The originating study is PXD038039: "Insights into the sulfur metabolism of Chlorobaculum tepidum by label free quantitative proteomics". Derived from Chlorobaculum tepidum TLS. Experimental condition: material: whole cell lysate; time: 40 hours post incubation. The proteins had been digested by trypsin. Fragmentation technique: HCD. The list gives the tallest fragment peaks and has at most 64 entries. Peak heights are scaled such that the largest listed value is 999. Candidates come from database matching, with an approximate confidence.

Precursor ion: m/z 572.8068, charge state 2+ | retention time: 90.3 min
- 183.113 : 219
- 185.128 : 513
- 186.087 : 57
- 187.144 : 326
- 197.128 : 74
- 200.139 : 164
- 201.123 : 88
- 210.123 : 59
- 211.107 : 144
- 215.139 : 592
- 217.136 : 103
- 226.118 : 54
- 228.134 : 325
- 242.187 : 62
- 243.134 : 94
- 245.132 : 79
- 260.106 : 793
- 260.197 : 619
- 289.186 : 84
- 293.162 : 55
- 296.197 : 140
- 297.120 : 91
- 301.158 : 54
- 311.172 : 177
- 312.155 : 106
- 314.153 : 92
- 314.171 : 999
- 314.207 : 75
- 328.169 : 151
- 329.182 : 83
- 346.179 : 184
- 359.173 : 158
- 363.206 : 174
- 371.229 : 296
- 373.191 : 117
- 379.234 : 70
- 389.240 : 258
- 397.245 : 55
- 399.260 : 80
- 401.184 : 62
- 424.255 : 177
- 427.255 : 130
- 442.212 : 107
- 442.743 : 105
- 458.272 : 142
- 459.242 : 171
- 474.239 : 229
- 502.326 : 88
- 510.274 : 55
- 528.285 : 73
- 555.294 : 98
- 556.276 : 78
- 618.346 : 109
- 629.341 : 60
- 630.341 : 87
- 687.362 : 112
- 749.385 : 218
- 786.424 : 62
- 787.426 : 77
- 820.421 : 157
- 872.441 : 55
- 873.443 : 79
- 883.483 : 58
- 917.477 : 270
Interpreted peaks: a2 200.14 | y2-NH3 201.12 | b2-H2O 210.12 | b2-NH3 211.11 | b2 228.13 | y3 289.19 | y9²⁺ 459.24 | y6 618.35 | y7 749.39 | y8 820.42 | y9 917.48
Best hit: LNPAMTLDAAK
Confidence: 0.99
Also possible: none found
Calculated mass: 1143.5958 Da | Precursor mass error: +2.8 ppm | Share of listed intensity explained: 17% | Backbone bonds with an ion: 5 of 10 | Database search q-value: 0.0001 | Protein: O-succinylbenzoic acid--CoA ligase (menE, Q8KBE0) | Residues: 94-104 | Organism: Chlorobaculum tepidum | Measured neutral mass: 1143.599 Da | Residues the ladder does not order: L1-N2, T6-D8, A9-K11